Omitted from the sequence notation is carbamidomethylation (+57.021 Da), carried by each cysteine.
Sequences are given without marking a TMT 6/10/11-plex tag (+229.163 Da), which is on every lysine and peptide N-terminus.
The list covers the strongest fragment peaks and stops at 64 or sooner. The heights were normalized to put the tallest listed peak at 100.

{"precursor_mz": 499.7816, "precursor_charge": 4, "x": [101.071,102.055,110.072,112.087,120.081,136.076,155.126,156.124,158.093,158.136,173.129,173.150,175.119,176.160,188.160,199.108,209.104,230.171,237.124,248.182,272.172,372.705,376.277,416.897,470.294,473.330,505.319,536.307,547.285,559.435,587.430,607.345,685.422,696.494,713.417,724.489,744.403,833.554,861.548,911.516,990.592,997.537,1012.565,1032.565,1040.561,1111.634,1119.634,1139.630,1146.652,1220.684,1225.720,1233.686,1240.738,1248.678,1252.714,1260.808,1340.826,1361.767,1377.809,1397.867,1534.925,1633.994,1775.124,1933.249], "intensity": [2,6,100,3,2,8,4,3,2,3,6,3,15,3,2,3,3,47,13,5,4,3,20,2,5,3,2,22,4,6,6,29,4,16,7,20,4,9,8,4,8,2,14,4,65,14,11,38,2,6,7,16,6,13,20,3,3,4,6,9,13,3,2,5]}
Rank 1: TRPEPTEVLHACK
Conf.: 99%
Formula: C81[13C]8H148N22[15N]2O25S
Monoisotopic mass: 1995.0977 Da
Intensity explained: 60%
Cleavages seen: 8 of 12
From protein: Nesprin-2 (SYNE2, Q8WXH0)
Position in protein: 4230-4242
Organism: Homo sapiens
Order not shown by the fragments: T1-E4, P5-T6
Annotation:
| m/z | ion |
|---|---|
| 376.277 | y1 +K |
| 536.307 | y2 +C |
| 607.345 | y3 +A |
| 744.403 | y4 +H |
| 372.705 | y4²⁺ |
| 713.417 | b4 |
| 911.516 | b6 +PT |
| 1040.561 | b7 +E |
| 1139.630 | b8 +V |
| 1252.714 | b9 +L |
| 470.294 | b2-NH3 |
| 685.422 | a4 |
| 1012.565 | a7 |
| 1111.634 | a8 |
| 199.108 | int. PT |
| 209.104 | int. HA |
| 102.055 | E immonium |
| 110.072 | H immonium |
| 112.087 | R-NH3 immonium |
| 230.171 | intact tag |

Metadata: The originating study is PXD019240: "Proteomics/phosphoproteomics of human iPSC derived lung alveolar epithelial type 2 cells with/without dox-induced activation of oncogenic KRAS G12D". The material is from Homo sapiens. Digestion enzyme: trypsin. Note that the instrument was Q Exactive HF-X. Fragments with a clear isotope pattern were recalculated as singly charged ions.